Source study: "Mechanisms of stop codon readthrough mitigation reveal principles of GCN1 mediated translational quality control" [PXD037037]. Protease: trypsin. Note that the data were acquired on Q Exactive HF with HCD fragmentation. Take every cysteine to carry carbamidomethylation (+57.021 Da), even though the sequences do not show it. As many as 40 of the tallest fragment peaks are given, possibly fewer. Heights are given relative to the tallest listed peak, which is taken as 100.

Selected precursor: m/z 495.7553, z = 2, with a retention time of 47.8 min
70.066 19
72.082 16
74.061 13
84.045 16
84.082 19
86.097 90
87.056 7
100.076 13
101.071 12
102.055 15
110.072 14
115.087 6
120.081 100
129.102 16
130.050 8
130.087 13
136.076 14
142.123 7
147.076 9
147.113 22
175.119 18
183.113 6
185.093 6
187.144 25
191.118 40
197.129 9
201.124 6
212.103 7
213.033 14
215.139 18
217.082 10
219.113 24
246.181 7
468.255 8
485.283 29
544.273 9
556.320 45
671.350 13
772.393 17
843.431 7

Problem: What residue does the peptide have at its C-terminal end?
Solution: Arginine, written R.

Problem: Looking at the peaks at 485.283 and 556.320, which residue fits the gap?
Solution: It works out to 71.037, which fits alanine (A) (residue mass 71.037).

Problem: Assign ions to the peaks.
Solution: 175.119 -> y1; 485.283 -> y4; 556.320 -> y5; 671.350 -> y6; 772.393 -> y7; 843.431 -> y8; 219.113 -> b2; 468.255 -> y4-NH3; 191.118 -> a2; 212.103 -> int PN; 217.082 -> int TD; 70.066 -> imm. P; 72.082 -> imm. V; 74.061 -> imm. T; 87.056 -> imm. N; 120.081 -> imm. F

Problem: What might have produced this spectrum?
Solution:
* FATDAPNVR, 99%

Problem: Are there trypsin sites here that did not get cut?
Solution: No missed cleavages.

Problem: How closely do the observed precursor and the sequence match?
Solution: The theoretical m/z is 495.7538, which gives an error of +3.0 ppm.

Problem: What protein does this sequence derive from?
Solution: ABC-type xenobiotic transporter (pgp-2, A0A0K3AQN5, Caenorhabditis elegans), residues 837 to 845.